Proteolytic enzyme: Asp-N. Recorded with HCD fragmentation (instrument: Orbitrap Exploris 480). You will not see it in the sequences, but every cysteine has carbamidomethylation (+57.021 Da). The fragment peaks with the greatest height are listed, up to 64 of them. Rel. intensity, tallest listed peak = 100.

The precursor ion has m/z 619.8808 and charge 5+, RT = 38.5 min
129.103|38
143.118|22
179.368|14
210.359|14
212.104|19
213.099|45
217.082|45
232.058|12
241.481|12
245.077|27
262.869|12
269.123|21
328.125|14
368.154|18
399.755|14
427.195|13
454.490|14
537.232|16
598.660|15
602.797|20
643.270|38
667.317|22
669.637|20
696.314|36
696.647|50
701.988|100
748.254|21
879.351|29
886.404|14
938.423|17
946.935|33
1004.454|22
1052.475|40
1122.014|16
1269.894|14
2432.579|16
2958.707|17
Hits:
1) DEKM(+15.99)QSSGIPNGGHIRQESQEQSEVDHG	fairly confident
Error: +1.0 ppm
Matched intensity: 50%
Cleavages seen: 10 of 27
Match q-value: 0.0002
Neutral mass: 3094.368 Da
Order not shown by the fragments: D1-E2, K3-S6, S7-G8, G12-Q22, S23-E24, H27-G28
Fragment assignments:
y2 213.10
y3 328.13
y4 427.20
y6 643.27
y17++ 946.94
y18+++ 669.64
y19++ 1052.48
y19+++ 701.99
b2 245.08
b6++ 368.15
b8 879.35
y17-NH3++ 938.42
a2 217.08
int. PN 212.10